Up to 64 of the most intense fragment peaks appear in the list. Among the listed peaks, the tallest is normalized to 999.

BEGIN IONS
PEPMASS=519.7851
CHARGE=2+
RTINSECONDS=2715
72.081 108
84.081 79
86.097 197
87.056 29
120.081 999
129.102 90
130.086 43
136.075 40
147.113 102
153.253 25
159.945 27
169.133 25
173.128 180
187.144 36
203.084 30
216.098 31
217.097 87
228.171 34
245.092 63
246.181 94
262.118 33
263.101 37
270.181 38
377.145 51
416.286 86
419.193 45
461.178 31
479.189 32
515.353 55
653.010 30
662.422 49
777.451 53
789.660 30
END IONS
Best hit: FNDFVGIVK
Confidence in the match: 0.99
Modifications: none | Elemental formula: C50H75N11O13 | Calculated mass: 1037.5546 Da | Precursor mass error: +1.0 ppm | Bonds covered: 6 of 8
Peak annotations:
y1: 147.11
y2: 246.18
y4: 416.29
y5: 515.35
y6: 662.42
y7: 777.45
b2: 262.12
b3: 377.15
y1-H2O: 129.10
y1-NH3: 130.09
y2-H2O: 228.17
b2-NH3: 245.09
internal-DF: 263.10
internal-VGI: 270.18
internal-DFVG: 419.19
immonium V: 72.08
immonium K-NH3: 84.08
immonium L/I: 86.10
immonium N: 87.06
immonium F: 120.08

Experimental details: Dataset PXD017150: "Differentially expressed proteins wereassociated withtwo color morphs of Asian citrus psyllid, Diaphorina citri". The analysed material came from Diaphorina citri. Enzyme used for proteolysis: trypsin. Spectra were acquired on Q Exactive.